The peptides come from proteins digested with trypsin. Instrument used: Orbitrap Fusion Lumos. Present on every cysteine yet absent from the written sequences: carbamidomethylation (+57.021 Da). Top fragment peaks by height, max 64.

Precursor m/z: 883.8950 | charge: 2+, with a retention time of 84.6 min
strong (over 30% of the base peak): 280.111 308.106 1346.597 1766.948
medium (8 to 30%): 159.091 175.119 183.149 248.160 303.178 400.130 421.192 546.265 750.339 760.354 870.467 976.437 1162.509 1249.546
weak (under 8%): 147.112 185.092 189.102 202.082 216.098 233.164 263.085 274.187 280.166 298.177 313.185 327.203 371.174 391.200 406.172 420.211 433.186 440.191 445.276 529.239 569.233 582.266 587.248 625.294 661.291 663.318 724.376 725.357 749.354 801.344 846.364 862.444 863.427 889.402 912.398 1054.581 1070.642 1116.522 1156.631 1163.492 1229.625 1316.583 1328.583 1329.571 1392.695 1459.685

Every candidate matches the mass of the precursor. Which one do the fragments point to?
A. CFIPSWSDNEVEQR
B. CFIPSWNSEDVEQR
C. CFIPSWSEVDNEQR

Answer: C, CFIPSWSEVDNEQR. Matched ions (b and y): 10 for A, 9 for B and 13 for C.

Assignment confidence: 0.99
Matched peaks:
1346.60,y11
280.11,a2
308.11,b2
159.09,imm(W)
546.27,y4
976.44,y8
1249.55,y10
1162.51,y9
760.35,y6
421.19,b3
303.18,y2
175.12,y1
1329.57,y11-NH3
1328.58,y11-H2O
661.29,y5
889.40,y7
185.09,internal PS
371.17,internal PSW
280.17,internal IPS-H2O
1459.69,y12
298.18,internal IPS
587.25,internal PSWSE
529.24,y4-NH3